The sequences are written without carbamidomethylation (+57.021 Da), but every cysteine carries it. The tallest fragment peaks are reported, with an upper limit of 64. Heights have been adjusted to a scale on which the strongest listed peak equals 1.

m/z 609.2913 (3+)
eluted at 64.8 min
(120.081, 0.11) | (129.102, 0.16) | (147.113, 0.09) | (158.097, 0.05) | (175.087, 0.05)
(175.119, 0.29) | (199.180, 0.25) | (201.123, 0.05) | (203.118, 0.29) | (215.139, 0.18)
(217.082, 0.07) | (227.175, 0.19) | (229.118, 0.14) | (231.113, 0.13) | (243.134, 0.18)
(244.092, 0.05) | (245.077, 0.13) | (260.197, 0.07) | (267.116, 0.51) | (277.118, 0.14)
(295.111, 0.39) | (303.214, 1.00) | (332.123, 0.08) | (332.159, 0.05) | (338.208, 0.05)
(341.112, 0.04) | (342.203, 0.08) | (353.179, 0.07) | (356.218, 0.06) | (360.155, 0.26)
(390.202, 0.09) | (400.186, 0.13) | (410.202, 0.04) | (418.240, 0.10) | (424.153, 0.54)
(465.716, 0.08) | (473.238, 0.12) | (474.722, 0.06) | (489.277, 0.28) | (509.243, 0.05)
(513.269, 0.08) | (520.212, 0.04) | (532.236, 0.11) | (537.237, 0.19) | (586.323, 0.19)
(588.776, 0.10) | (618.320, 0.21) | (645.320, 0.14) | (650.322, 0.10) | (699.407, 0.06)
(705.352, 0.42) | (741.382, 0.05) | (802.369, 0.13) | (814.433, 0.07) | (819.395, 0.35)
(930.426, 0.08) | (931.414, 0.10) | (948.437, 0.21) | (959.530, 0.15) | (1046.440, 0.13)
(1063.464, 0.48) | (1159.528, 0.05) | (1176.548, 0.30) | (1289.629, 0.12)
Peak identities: y1 +R 175.12, y2 +K 303.21, y3 +D 418.24, y4 +A 489.28, y5 +E 618.32, y6 +S 705.35, y6++ 353.18, y7 +N 819.40, y7++ 410.20, y8 +E 948.44, y8++ 474.72, y9 +D 1063.46, y9++ 532.24, y10 +L 1176.55, y10++ 588.78, y11 +L 1289.63, y11++ 645.32, b2 +M[Oxidation]F 295.11, b3 +E 424.15, b4 +I 537.24, b5 +L 650.32, y7-NH3 802.37, y8-H2O 930.43, y8-NH3 931.41, y8-H2O++ 465.72, y9-NH3 1046.44, y10-NH3 1159.53, b2-CH4SO 231.11, b3-CH4SO 360.16, b4-CH4SO 473.24, b5-CH4SO 586.32, b6-CH4SO 699.41, b7-CH4SO 814.43, a2 267.12, a4 509.24, int. IL-CO 199.18, int. LD-CO 201.12, int. EI-CO 215.14, int. SE 217.08, int. IL 227.18, int. LD 229.12, int. EI 243.13, int. EN 244.09, int. DE 245.08, int. FE 277.12, int. EIL-H2O 338.21, int. LLD 342.20, int. EIL 356.22, int. FEI 390.20, imm(F) 120.08
Proposed peptides:
1. M[Oxidation]FEILLDENSEADKR, high
Calculated monoisotopic mass: 1824.8564 Da
Precursor mass error: -2.4 ppm
Bonds covered: 13 of 14
Source protein: Protein unc-45 homolog B (UNC45B, Q8IWX7)
Protein positions: 141-155
Species: Homo sapiens
Measured neutral mass: 1824.852 Da
Order taken from the database: M1-F2

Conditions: Sample source (organism): Homo sapiens. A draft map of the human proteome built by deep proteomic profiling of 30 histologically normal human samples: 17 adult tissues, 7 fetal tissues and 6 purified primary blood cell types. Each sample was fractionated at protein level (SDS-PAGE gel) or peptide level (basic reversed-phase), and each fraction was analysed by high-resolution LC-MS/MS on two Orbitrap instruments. Protein digestion was performed with trypsin. Fragmentation was carried out by HCD.